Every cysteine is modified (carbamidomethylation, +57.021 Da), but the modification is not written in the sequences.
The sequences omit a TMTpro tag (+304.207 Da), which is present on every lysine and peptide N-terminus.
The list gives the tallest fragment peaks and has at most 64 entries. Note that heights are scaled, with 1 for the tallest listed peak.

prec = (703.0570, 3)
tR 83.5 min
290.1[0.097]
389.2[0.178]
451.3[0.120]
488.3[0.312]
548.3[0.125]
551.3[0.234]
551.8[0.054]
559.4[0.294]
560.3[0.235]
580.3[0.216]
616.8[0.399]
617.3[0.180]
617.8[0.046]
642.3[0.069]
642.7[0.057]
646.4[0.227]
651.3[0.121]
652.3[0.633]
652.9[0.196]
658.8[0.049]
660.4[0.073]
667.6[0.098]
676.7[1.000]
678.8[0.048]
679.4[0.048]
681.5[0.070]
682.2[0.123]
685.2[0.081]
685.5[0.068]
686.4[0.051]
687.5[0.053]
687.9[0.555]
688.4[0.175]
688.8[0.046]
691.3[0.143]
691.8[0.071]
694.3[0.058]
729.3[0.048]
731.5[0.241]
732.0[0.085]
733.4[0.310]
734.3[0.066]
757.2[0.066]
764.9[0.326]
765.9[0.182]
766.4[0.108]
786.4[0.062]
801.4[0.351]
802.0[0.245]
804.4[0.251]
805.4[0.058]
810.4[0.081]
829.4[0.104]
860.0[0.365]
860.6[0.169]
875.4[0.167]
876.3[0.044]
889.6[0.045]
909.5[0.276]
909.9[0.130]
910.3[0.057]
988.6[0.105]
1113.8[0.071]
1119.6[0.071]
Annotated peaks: 652.3 [b(9)^2] | 687.9 [b(10)^2] | 616.8 [b(8)^2] | 860.0 [b(14)^2] | 801.4 [b(13)-H2O^2] | 488.3 [y(4)] | 733.4 [y(7)] | 559.4 [y(11)^2 or y(5)] | 909.5 [b(15)^2] | 804.4 [y(8)] | 731.5 [b(11)^2] | 646.4 [y(6)] | 389.2 [y(3)] | 875.4 [y(9)] | 988.6 [y(10)] | 290.1 [y(2)] | 810.4 [b(13)^2] | 660.4 [b(3)] | 1119.6 [b(7)] | 642.3 [b(3)-H2O] | 734.3 [y(7) iso1] | 786.4 [y(8)-H2O] | 805.4 [y(8) iso1] | 678.8 [b(10)-H2O^2] | 889.6 [b(5)] | 876.3 [y(9) iso1]
Ranking: {"ELLTQTEIAASSAVVDR": "99%"}
Modified residues: only the fixed ones; Formula: C84[13C]7H156N22[15N]2O32; Intensity explained: 50%; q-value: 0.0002; From protein: Polysaccharide chain length determinant N-terminal domain-containing protein (KY5_0164c, A0A291Q0S6); Protein positions: 60-76; Observed mass: 2106.149 Da; Residues the ladder does not order: E1-L3, T4-Q5, T6-E7, S12-A13, D16-R17

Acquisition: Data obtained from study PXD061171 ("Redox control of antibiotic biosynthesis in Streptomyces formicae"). Taxonomy: Streptomyces formicae. Sample conditions: material: whole-cell biomass; medium: SFM agar; time: 5 days growth. The proteins had been digested by trypsin. Note that the data were acquired on Orbitrap Eclipse with CID fragmentation. Expect fragment mass errors of up to 0.5 m/z.